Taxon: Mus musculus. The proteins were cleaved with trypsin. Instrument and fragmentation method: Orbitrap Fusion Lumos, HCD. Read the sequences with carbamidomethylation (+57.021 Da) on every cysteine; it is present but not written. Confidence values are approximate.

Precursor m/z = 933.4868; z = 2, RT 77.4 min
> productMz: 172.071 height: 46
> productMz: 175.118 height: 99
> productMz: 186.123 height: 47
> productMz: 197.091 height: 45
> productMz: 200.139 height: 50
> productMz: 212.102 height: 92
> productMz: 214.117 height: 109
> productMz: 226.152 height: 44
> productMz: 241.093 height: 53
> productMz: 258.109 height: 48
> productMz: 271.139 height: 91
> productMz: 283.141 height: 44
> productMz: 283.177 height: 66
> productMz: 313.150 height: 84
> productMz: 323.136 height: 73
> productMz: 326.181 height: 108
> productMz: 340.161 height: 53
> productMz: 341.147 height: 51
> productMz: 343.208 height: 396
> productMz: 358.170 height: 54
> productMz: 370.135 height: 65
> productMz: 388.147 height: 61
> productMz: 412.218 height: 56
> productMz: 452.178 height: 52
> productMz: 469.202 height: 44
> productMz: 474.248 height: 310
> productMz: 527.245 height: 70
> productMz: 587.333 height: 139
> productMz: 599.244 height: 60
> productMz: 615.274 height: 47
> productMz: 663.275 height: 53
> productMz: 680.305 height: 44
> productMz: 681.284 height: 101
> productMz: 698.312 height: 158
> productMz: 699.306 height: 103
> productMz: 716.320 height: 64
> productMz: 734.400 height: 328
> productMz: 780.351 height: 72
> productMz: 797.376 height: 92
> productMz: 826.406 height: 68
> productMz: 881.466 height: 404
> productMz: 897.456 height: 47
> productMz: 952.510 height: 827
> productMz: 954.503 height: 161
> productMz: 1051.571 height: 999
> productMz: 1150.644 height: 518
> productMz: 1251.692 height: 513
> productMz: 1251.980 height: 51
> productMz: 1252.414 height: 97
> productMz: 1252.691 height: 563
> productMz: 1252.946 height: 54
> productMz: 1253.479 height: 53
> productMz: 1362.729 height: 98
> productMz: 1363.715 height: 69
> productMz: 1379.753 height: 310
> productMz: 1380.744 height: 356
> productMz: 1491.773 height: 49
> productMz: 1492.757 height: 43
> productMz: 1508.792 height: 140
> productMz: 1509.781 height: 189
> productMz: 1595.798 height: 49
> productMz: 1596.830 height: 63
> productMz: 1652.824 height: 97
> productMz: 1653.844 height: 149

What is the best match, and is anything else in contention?
VNGSEQTVVAFFIMPAR, probability 0.99

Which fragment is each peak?
1051.571 -> y9, 952.510 -> y8, 1252.691 -> y11 iso1, 1150.644 -> y10, 1251.692 -> y11, 881.466 -> y7, 343.208 -> y3, 734.400 -> y6, 1379.753 -> y12, 474.248 -> y4, 698.312 -> b7-H2O, 1508.792 -> y13, 587.333 -> y5, 214.117 -> b2, 326.181 -> y3-NH3, 175.118 -> y1, 1362.729 -> y12-NH3, 1652.824 -> y15, 797.376 -> b8-H2O, 271.139 -> b3, 716.320 -> b7, 388.147 -> internal NGSE, 358.170 -> b4, 340.161 -> b4-H2O, 341.147 -> b4-NH3, 1491.773 -> y13-NH3, 258.109 -> internal EQ, 615.274 -> b6, 186.123 -> a2, 172.071 -> internal NG, 197.091 -> b2-NH3, 469.202 -> b5-H2O

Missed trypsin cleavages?
No missed sites.